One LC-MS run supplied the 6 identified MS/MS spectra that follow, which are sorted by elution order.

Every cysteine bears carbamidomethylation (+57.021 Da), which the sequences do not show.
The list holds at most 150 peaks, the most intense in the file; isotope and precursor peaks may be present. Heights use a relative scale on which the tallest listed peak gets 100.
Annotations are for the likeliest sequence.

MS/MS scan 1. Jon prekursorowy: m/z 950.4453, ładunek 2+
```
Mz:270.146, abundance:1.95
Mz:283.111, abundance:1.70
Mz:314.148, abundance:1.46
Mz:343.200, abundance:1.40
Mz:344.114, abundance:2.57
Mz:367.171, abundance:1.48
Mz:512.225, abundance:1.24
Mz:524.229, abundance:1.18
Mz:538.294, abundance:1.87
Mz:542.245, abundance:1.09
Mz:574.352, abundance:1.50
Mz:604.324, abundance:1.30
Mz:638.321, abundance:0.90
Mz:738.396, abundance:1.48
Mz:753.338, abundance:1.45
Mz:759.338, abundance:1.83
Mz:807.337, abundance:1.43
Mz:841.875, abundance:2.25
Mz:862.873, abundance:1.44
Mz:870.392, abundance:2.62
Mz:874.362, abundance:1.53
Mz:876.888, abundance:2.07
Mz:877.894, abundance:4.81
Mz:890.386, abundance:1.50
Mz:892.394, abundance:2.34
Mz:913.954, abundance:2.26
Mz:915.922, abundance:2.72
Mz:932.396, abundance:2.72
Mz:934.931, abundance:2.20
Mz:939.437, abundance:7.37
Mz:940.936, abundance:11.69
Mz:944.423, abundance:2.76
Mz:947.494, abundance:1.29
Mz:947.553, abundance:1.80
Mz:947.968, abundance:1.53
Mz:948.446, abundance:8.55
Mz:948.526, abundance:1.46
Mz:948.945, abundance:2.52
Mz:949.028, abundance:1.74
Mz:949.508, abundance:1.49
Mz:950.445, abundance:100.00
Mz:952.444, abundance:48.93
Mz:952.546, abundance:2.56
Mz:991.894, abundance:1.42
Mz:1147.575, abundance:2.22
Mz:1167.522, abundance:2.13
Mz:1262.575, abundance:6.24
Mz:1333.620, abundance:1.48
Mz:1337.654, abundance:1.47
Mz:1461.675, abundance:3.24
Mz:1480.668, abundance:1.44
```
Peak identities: b(4) at 367.171 | y(6) at 604.324 | b(7) at 638.321 | b(16)(2+) at 841.875 | precursor(2+) at 950.445 | b(11) at 1167.522 | y(11) at 1262.575 | b(14) at 1480.668
Proposed sequence: SAAHASLNHYDEALSDAK
ID confidence: 90%
Competing matches: none in contention
Modifications: none; Order not shown by the fragments: S1-H4, A5-L7, N8-D11, A13-L14, S15-D16, A17-K18

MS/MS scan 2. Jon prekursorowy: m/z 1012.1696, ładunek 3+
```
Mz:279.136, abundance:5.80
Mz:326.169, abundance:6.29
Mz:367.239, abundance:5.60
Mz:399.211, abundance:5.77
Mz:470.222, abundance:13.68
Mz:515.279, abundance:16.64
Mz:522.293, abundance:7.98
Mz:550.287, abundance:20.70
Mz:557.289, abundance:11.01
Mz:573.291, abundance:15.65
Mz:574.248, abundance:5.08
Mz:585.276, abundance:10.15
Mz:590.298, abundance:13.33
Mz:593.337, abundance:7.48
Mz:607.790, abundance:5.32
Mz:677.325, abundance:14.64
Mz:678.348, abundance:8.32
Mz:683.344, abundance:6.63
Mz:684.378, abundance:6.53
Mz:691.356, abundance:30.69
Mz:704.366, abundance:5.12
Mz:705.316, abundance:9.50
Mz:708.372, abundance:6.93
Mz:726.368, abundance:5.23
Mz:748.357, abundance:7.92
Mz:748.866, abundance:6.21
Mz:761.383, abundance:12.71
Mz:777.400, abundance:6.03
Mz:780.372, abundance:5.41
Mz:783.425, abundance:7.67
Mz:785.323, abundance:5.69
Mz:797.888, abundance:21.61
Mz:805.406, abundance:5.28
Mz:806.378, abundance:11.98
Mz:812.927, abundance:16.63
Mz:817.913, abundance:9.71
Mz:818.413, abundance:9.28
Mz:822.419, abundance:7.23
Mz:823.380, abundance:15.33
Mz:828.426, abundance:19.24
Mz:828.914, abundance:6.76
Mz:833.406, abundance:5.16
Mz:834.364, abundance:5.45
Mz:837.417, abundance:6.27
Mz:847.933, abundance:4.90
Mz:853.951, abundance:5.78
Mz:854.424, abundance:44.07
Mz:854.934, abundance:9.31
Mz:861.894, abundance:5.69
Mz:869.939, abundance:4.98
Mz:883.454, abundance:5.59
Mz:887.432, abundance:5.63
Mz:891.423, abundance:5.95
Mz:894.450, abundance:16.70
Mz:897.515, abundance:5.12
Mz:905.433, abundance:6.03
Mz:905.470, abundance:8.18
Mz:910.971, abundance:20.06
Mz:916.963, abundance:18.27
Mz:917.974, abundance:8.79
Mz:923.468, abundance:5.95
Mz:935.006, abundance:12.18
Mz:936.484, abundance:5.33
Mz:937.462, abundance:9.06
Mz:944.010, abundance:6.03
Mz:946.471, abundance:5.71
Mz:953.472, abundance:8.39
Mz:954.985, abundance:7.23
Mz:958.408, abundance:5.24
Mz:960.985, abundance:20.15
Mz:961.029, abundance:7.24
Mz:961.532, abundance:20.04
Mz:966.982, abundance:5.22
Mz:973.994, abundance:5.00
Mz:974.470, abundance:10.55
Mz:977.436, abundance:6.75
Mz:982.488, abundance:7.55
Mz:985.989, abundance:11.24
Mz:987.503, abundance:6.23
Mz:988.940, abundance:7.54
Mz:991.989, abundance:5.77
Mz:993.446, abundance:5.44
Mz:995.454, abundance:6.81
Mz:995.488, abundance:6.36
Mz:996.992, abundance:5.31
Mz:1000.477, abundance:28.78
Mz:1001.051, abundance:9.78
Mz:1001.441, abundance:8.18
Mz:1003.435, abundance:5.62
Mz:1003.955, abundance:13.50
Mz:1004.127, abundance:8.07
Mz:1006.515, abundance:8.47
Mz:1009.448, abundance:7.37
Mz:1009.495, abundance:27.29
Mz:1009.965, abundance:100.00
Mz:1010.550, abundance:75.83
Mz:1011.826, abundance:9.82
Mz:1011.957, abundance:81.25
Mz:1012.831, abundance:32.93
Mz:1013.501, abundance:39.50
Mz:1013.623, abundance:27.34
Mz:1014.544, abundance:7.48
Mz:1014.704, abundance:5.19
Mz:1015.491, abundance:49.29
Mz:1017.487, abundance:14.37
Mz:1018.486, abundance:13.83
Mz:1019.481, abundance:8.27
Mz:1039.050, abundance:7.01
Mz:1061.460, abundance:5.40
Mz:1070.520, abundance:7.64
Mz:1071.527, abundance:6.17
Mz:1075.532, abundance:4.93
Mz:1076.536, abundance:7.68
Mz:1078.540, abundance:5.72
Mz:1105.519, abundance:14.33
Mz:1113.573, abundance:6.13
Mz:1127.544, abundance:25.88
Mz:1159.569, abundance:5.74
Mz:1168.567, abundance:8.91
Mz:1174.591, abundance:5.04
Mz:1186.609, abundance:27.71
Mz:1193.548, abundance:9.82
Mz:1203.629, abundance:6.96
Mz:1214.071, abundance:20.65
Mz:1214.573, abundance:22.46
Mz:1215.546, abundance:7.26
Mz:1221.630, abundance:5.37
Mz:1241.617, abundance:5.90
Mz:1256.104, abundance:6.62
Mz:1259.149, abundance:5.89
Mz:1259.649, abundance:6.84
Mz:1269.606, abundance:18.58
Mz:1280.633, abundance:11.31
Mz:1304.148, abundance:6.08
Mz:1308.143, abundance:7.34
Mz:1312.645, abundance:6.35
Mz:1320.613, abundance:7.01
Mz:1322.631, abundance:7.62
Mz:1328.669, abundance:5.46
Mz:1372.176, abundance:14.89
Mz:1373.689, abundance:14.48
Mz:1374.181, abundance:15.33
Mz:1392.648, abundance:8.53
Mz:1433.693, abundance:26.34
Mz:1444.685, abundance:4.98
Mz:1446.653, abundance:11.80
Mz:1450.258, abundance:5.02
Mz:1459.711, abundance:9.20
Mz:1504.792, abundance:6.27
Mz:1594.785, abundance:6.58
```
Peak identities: y(5) at 593.337 | y(11)(2+) at 607.790 | y(6)-17 at 704.366 | b(13)(2+) at 748.357 | b(14)(2+) at 797.888 | b(15)(2+) at 854.424 | y(16)(2+) at 883.454 | b(16)(2+) at 910.971 | b(18)-18(2+) at 973.994 | b(18)-17(2+) at 974.470 | y(18)-17(2+) at 991.989 | precursor-17(3+) at 1006.515 | b(9)-18 at 1017.487 | b(9)-18 isotope at 1018.486 | b(9)-18 2nd isotope at 1019.481 | y(9) at 1070.520 | y(9) isotope at 1071.527 | y(10) at 1127.544 | a(11) at 1241.617 | b(11) at 1269.606 | y(23)(2+) at 1304.148 | b(24)-18(2+) at 1312.645 | b(26)(2+) at 1444.685 | b(14) at 1594.785
Proposed sequence: EVQAVAWNHYAPEVLLSGSFDQTVVM(ox)K
ID confidence: 90%
Competing matches: none in contention
Modifications: oxidation on M26; Order not shown by the fragments: E1-A4, V5-A11, P12-E13, S19-Q22, T23-M26

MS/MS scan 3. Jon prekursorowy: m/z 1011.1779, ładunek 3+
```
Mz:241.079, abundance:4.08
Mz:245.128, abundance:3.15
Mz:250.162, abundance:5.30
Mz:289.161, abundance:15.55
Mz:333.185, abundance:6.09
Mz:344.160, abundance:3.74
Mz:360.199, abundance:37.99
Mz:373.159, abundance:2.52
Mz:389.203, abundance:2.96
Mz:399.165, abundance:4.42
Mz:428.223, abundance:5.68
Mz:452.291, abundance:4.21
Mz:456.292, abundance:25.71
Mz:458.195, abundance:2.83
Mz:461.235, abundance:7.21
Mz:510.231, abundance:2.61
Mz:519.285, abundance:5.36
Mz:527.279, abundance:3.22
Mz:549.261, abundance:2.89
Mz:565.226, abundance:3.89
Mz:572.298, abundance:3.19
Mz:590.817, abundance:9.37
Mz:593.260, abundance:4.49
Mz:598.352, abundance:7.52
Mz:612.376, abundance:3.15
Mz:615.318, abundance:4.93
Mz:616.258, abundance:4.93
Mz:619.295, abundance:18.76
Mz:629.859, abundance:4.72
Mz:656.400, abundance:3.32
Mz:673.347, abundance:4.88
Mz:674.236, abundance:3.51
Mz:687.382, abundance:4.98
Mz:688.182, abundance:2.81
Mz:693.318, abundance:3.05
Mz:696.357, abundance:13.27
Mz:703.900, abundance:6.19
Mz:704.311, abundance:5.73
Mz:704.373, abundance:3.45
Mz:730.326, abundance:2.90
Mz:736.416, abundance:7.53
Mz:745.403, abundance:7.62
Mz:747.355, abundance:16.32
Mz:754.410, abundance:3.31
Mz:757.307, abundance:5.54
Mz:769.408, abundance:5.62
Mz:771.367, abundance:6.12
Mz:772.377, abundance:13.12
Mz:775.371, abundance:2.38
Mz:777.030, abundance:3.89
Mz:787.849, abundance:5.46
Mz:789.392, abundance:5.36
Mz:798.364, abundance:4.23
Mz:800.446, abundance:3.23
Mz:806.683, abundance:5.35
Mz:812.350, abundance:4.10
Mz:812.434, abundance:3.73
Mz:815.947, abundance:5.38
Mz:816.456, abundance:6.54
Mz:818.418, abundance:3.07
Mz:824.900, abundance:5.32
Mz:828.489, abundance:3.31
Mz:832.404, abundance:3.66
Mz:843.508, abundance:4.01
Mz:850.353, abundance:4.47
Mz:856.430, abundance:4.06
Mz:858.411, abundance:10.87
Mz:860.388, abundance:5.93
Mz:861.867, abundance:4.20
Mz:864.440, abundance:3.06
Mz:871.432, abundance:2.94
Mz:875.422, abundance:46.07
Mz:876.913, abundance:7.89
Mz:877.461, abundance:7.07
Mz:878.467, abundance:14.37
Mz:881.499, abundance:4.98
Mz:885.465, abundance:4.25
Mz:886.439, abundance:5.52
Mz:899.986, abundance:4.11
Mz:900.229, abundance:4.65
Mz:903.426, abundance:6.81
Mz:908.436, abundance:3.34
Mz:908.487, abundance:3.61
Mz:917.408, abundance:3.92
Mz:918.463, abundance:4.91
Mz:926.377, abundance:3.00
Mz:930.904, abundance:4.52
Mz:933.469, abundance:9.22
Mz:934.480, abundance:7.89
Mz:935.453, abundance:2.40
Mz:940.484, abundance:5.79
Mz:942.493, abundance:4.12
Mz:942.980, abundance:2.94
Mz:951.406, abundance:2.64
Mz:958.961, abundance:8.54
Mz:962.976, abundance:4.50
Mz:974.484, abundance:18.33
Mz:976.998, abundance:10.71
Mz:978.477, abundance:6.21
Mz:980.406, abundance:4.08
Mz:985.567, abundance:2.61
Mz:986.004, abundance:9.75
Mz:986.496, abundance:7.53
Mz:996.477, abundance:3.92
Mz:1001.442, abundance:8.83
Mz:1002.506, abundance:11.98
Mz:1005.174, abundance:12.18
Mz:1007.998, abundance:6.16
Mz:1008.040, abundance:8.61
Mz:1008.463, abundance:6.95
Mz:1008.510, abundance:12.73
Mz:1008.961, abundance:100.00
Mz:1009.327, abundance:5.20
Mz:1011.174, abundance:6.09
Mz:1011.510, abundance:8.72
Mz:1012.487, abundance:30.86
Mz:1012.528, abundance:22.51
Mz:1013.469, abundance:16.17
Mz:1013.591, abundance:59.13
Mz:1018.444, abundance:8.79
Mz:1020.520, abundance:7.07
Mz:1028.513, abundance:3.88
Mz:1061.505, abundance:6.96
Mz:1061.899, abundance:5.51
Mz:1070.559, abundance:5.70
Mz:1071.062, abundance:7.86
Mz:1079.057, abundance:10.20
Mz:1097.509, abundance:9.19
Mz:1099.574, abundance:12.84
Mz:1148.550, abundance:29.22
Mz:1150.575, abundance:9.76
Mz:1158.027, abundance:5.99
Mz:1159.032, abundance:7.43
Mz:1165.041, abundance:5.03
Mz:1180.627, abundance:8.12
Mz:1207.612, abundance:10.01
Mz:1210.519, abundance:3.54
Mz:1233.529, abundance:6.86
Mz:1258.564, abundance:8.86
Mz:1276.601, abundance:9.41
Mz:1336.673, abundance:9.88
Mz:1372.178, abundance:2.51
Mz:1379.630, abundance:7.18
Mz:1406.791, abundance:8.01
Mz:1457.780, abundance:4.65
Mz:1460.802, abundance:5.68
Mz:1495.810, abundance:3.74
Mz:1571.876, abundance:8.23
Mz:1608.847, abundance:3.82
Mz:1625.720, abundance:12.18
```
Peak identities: y(2) at 289.161 | y(3) at 360.199 | b(4)-18 at 452.291 | b(8)-18(2+) at 461.235 | b(10)(2+) at 590.817 | b(5) at 598.352 | y(5) at 619.295 | int. PEDIQI at 696.357 | b(12)(2+) at 703.900 | y(6)-17 at 730.326 | y(6) at 747.355 | y(7) at 875.422 | b(15)(2+) at 878.467 | b(16)-18(2+) at 933.469 | b(16)(2+) at 942.493 | y(8) at 974.484 | b(17)-18(2+) at 976.998 | b(17)(2+) at 986.004 | precursor-18(3+) at 1005.174 | precursor(3+) at 1011.174 | precursor(3+) isotope at 1011.510 | b(18)-18(2+) at 1020.520 | y(9) at 1061.505 | b(19)-17(2+) at 1070.559 | b(19)-17(2+) isotope at 1071.062 | b(19)(2+) at 1079.057 | y(10) at 1148.550 | b(10) at 1180.627 | y(11) at 1276.601 | b(23)(2+) at 1336.673 | b(24)(2+) at 1372.178 | b(12) at 1406.791 | b(14) at 1608.847 | y(14) at 1625.720
Proposed sequence: KLDLQPEDIQILSDFQSSVQQCVANR
ID confidence: 90%
Competing matches: none in contention
Modifications: only the fixed ones; Order not shown by the fragments: K1-Q5, P6-Q10, S13-D14, C22-V23, N25-R26

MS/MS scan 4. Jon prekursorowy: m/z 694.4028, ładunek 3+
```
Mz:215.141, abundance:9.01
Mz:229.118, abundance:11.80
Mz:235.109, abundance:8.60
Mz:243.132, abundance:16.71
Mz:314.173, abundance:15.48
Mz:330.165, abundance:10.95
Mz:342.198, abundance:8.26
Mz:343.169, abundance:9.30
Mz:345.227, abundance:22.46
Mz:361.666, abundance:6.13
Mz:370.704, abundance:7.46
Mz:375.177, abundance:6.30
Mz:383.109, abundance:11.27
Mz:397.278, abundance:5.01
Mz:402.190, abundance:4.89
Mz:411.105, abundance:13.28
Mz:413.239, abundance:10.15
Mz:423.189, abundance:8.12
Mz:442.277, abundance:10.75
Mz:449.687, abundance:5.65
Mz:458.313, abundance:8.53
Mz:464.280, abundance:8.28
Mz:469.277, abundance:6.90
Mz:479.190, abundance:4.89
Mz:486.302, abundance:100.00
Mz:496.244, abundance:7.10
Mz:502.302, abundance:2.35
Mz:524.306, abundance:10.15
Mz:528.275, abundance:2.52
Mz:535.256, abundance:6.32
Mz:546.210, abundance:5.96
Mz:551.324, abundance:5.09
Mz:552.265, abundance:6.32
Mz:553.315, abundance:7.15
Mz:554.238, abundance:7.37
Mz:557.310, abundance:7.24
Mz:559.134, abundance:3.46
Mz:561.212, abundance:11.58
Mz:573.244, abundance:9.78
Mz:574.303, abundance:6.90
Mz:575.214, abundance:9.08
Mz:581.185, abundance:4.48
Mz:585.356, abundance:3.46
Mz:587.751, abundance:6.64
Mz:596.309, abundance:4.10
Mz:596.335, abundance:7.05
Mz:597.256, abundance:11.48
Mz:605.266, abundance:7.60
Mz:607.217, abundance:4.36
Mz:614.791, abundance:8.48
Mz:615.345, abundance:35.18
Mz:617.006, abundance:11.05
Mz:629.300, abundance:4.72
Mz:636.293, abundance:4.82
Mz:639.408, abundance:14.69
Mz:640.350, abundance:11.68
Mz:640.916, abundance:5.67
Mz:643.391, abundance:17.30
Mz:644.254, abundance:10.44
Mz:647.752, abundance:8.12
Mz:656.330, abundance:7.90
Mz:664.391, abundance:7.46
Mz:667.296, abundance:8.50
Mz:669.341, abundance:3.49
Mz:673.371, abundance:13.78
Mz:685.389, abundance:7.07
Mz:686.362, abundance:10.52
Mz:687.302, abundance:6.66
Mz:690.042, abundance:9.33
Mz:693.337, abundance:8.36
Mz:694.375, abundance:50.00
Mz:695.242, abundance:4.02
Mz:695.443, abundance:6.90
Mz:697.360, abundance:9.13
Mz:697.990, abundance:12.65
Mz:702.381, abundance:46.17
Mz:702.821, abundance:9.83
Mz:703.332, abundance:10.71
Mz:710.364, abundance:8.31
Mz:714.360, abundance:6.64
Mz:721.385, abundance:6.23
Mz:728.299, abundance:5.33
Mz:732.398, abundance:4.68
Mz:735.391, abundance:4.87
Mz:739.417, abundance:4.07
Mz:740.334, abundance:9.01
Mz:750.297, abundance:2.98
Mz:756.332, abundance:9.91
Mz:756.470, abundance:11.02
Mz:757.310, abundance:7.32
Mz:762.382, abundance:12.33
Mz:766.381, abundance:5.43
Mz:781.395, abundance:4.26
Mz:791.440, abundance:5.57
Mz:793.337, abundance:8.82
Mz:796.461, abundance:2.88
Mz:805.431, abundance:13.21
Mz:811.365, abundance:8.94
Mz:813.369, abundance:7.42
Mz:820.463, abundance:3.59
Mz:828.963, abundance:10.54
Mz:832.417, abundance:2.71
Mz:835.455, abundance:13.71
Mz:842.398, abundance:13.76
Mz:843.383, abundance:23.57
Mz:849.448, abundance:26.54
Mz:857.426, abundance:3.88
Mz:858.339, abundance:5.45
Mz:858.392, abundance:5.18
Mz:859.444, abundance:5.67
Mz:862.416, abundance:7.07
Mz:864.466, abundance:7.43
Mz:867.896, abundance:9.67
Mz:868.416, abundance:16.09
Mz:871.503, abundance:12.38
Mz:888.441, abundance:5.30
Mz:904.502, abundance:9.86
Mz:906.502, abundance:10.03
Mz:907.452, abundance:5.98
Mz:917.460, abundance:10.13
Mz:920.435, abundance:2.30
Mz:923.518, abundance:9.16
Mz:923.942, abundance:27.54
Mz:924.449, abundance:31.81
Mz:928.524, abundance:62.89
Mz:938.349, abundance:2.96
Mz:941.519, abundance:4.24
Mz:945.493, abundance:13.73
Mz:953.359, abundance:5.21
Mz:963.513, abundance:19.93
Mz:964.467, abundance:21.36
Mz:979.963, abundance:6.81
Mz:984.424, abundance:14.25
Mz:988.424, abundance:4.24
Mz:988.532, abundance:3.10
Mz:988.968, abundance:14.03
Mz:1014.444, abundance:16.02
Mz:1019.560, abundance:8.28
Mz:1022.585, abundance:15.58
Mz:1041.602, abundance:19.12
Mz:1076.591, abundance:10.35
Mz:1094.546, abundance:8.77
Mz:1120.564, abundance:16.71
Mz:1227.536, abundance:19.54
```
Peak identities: y(3) at 345.227 | y(4) at 458.313 | b(6) at 639.408 | y(6) at 643.391 | y(7) at 756.470 | y(8) at 871.503 | b(9)-18 at 923.518 | y(9) at 928.524 | b(9) at 941.519 | b(10)-18 at 1022.585 | y(10) at 1041.602
Proposed sequence: IVIEALQSSVIGDLNAIAVR
ID confidence: 90%
Competing matches: none in contention
Modifications: none; Order not shown by the fragments: I1-L6, Q7-S9, N15-A16, A18-R20

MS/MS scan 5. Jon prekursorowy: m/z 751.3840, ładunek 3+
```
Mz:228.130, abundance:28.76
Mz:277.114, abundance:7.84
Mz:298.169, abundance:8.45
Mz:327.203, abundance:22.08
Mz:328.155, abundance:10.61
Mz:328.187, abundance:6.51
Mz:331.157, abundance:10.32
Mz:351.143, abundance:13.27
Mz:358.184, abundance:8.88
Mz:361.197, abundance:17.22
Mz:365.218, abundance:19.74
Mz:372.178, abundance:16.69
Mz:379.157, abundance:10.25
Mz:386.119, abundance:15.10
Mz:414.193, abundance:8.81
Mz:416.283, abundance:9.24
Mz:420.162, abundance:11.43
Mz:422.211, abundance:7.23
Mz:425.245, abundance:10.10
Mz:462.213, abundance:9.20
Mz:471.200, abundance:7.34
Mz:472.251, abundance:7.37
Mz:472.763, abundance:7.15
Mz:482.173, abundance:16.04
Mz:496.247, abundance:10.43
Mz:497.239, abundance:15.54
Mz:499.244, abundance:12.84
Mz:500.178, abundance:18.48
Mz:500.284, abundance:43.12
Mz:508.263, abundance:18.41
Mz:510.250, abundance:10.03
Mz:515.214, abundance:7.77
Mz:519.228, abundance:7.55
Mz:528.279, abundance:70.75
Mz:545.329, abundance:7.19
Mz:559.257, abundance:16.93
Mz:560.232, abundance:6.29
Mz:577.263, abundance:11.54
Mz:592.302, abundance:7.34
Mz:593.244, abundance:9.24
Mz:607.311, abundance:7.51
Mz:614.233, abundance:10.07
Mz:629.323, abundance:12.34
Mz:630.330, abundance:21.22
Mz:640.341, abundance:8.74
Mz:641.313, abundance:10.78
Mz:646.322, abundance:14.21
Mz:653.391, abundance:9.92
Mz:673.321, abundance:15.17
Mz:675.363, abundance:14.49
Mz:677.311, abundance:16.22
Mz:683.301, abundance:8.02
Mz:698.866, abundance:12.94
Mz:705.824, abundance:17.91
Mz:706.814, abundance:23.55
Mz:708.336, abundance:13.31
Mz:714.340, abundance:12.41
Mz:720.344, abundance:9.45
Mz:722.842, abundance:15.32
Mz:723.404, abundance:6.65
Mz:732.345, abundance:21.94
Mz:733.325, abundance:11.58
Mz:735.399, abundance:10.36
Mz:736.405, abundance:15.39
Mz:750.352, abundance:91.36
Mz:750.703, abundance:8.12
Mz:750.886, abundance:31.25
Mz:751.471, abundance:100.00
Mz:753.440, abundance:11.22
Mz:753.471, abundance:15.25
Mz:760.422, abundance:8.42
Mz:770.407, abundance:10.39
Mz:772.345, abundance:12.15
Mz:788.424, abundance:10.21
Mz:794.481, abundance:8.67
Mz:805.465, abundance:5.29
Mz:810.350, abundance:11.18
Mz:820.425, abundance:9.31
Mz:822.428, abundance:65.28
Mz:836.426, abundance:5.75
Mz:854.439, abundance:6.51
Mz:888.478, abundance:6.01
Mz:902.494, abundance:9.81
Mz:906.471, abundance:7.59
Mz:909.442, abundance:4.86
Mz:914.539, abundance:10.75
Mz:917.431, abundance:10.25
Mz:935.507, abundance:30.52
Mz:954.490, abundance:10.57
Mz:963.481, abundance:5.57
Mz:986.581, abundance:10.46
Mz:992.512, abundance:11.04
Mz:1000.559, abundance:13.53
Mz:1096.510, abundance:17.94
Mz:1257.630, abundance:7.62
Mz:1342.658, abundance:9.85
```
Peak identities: b(2) at 228.130 | y(2) at 361.197 | y(3) at 508.263 | b(5)-17 at 510.250 | b(6)-17 at 673.321 | y(5) at 735.399 | y(6) at 822.428 | y(14)-18(2+) at 854.439 | b(8) at 902.494 | y(7) at 935.507
Proposed sequence: LNELGYVLDDGQLSNLFWR
ID confidence: 90%
Competing matches: none in contention
Modifications: none; Order not shown by the fragments: L1-N2, E3-L8, D9-Q12, N15-L16, W18-R19

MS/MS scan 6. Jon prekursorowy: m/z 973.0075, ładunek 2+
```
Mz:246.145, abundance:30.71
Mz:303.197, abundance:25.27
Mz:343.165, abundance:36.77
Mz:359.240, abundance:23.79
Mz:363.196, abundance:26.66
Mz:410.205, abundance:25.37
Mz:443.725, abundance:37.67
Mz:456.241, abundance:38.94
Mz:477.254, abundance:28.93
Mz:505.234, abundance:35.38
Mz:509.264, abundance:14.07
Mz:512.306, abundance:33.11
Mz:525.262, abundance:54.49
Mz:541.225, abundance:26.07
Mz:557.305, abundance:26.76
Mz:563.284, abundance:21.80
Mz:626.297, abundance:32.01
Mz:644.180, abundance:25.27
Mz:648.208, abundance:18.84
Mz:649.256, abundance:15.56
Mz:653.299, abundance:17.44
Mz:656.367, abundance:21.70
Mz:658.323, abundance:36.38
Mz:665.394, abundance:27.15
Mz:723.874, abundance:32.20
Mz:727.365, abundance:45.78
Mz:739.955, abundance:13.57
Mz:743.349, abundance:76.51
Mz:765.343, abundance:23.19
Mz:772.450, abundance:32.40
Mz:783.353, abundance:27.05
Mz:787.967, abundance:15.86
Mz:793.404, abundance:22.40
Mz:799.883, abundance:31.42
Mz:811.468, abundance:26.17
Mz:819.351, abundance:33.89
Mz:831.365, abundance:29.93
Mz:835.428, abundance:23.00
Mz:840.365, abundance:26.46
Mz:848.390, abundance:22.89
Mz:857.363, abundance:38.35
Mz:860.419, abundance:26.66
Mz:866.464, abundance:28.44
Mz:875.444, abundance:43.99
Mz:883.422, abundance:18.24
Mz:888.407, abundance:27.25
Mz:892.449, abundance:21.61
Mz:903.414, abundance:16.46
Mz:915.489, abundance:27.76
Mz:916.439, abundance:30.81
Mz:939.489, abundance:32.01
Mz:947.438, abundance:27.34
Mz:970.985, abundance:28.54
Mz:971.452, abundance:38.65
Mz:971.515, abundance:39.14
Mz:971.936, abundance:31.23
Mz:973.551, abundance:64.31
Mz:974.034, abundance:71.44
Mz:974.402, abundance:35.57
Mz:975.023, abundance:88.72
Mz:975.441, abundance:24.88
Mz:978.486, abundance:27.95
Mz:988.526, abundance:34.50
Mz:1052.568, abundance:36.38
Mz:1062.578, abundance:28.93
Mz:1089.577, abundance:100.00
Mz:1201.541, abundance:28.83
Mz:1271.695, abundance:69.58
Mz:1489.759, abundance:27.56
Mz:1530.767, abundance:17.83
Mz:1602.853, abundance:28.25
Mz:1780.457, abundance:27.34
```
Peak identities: b(3) at 343.165 | b(4) at 456.241 | b(5)-18 at 525.262 | b(7) at 743.349 | y(15)-17(2+) at 793.404 | y(8) at 875.444 | b(9)-18 at 939.489 | y(9) at 988.526 | b(10)-18 at 1052.568 | y(10) at 1089.577 | y(14) at 1489.759 | y(15) at 1602.853
Proposed sequence: NDIISEAITLVNADLSEK
ID confidence: 90%
Competing matches: none in contention
Modifications: none; Order not shown by the fragments: N1-I3, S5-A7, V11-K18

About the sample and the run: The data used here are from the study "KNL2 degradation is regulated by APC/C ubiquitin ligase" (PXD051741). Species: Arabidopsis thaliana. The sample: extract: IgG bead affinity purification, in-gel tryptic digest. The proteins underwent trypsin digestion. For these measurements the instrument was maXis.